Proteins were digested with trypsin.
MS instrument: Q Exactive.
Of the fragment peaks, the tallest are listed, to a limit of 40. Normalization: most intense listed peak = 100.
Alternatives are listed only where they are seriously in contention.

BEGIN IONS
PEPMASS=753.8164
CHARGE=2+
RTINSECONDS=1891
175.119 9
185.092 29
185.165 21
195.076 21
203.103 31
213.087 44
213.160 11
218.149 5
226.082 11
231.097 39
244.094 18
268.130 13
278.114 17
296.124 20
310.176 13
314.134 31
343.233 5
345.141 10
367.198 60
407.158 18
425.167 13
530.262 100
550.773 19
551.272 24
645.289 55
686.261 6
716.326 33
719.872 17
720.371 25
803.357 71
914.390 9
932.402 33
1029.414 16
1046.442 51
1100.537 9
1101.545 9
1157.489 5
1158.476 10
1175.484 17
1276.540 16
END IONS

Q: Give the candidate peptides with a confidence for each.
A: ETTENESAN(+0.98)YGYK, 99%

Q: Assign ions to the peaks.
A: a2 (203.103), b2-18 (213.087), int(EN-18) (226.082), b2 (231.097), int(EN) (244.094), y2 (310.176), b3-18 (314.134), int(TEN) (345.141), y3 (367.198), int(AN(+0.98)YG) (407.158), y4 (530.262), y5 (645.289), b6-18 (686.261), y6 (716.326), y7 (803.357), y8-18 (914.390), y8 (932.402), y9-17 (1029.414), y9 (1046.442), y10 (1175.484), y11 (1276.540)

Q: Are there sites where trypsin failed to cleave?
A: None present.

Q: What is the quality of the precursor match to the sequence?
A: Calculated m/z: 753.8152; error: +1.6 ppm.

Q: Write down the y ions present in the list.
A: y2, y3, y4, y5, y6, y7, y8, y9, y10 and y11.

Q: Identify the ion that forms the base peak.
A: The peak at m/z 530.262 is assigned to y4, which represents the last 4 residues (YGYK), charge 1+.